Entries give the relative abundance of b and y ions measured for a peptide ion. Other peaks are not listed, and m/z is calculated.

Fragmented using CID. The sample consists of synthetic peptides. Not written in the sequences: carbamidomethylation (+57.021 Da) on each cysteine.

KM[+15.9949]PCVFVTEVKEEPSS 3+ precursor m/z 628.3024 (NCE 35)
-----
    797.386  100% <b13++>
    889.429  51% <b15++>
    845.913  20% <b14++>
    878.426  20% <b7>
    554.762  19% <b9++>
    877.902  19% <y15++>
    775.383  17% <y7>
    604.296  16% <b10++>
    675.843  12% <y12++>
    676.315  12% <y6>
    290.135  11% <y3>
    552.775  10% <y10++>
    732.865  9% <b12++>
    503.240  8% <y9++>
    548.220  8% <y5>
    490.241  7% <b8++>
    779.358  7% <b6>
    1005.474  6% <y9>
    439.717  5% <b7++>
    668.344  5% <b11++>
    904.426  4% <y8>
    804.385  4% <y14++>
    533.221  4% <b4>
    390.183  4% <b6++>
    755.858  3% <y13++>
    632.289  3% <b5>
    373.190  2% <b3>
    193.082  2% <y2>
    979.474  1% <b8>
    338.661  1% <y6++>
    276.138  1% <b2>
    388.195  1% <y7++>
    419.177  1% <y4>
    1104.542  1% <y10>
    1207.585  1% <b10>
    267.114  1% <b4++>
    1108.517  1% <b9>
    187.099  1% <b3++>
    626.309  1% <y11++>
    1251.610  1% <y11>
    1464.723  1% <b12>
    1335.680  1% <b11>
-----

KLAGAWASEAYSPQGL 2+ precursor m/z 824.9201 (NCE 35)
-----
    1235.605  100% <b12>
    1148.573  75% <b11>
    414.235  55% <y4>
    501.267  44% <y5>
    985.510  21% <b10>
    914.473  19% <b9>
    730.862  17% <b14++>
    698.398  17% <b7>
    759.373  14% <b15++>
    951.442  11% <y9>
    627.361  11% <b6>
    735.367  11% <y7>
    664.330  9% <y6>
    1022.479  8% <y10>
    785.430  8% <b8>
    1208.558  7% <y11>
    441.282  7% <b5>
    864.410  5% <y8>
    666.833  4% <b13++>
    1336.617  3% <y13>
    1407.654  3% <y14>
    313.223  3% <b3>
    1332.658  3% <b13>
    370.245  2% <b4>
    317.182  2% <y3>
    618.306  1% <b12++>
    1279.595  1% <y12>
    1520.738  1% <y15>
    1460.717  1% <b14>
    493.259  1% <b10++>
    242.186  1% <b2>
    1517.738  1% <b15>
    393.219  1% <b8++>
-----

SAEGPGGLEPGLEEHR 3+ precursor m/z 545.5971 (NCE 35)
-----
    674.336  100% <y13++>
    738.857  92% <y14++>
    645.826  66% <y12++>
    419.214  25% <y7++>
    568.788  23% <y10++>
    730.836  16% <b15++>
    345.140  10% <b4>
    288.119  9% <b3>
    837.421  7% <y7>
    483.736  7% <y8++>
    159.076  6% <b2>
    597.299  5% <y11++>
    570.263  3% <y4>
    798.363  2% <b9>
    774.376  2% <y15++>
    499.215  1% <b6>
    312.178  1% <y2>
    442.193  1% <b5>
    669.320  1% <b8>
    441.220  1% <y3>
    966.464  1% <y8>
    683.347  1% <y5>
    556.236  1% <b7>
    952.437  1% <b11>
    175.119  1% <y1>
    285.635  1% <y4++>
    342.177  1% <y5++>
    1079.548  1% <y9>
    370.688  1% <y6++>
    540.278  1% <y9++>
    156.593  1% <y2++>
    1136.569  1% <y10>
    1065.521  1% <b12>
    221.114  1% <y3++>
    1194.564  1% <b13>
    1323.606  1% <b14>
    1193.591  1% <y11>
    895.416  1% <b10>
-----

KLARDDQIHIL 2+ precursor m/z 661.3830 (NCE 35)
-----
    595.836  100% <b10++>
    539.294  57% <b9++>
    597.336  23% <y10++>
    940.521  10% <b8>
    699.378  9% <b6>
    1077.580  8% <b9>
    1080.580  4% <y9>
    1193.664  4% <y10>
    382.245  4% <y3>
    623.388  4% <y5>
    584.352  3% <b5>
    495.329  3% <y4>
    245.186  3% <y2>
    540.793  3% <y9++>
    427.224  2% <y7++>
    242.186  2% <b2>
    469.325  2% <b4>
    738.414  2% <y6>
    827.437  2% <b7>
    505.275  1% <y8++>
    1009.543  1% <y8>
    853.441  1% <y7>
    414.222  1% <b7++>
    350.193  1% <b6++>
    313.223  1% <b3>
    1190.664  1% <b10>
    312.197  1% <y5++>
-----

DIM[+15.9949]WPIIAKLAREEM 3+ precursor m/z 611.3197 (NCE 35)
-----
    802.420  100% <y13++>
    728.903  82% <y12++>
    635.863  14% <y11++>
    376.154  9% <b3>
    841.950  5% <b14++>
    229.118  5% <b2>
    562.233  4% <b4>
    587.337  2% <y10++>
    474.253  2% <y8++>
    748.366  2% <y6>
    530.795  1% <y9++>
    777.429  1% <b13++>
    564.245  1% <y4>
    712.908  1% <b12++>
    438.734  1% <y7++>
    542.797  1% <b9++>
    885.454  1% <b7>
    956.491  1% <b8>
    772.370  1% <b6>
    876.461  1% <y7>
    279.101  1% <y2>
    659.286  1% <b5>
    318.145  1% <y5++>
    374.687  1% <y6++>
    947.498  1% <y8>
    408.144  1% <y3>
    1060.582  1% <y9>
    1084.586  1% <b9>
    1270.719  1% <y11>
    1197.670  1% <b10>
    1173.666  1% <y10>
    1456.798  1% <y12>
    1268.707  1% <b11>
-----

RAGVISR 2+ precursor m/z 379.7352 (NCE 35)
-----
    301.685  100% <y6++>
    175.119  86% <y1>
    584.352  61% <b6>
    602.362  56% <y6>
    497.319  37% <b5>
    531.325  26% <y5>
    266.166  25% <y5++>
    292.679  23% <b6++>
    285.167  21% <b3>
    249.163  18% <b5++>
    262.151  18% <y2>
    474.303  15% <y4>
    228.146  10% <b2>
    375.235  9% <y3>
    384.235  7% <b4>
    192.621  4% <b4++>
-----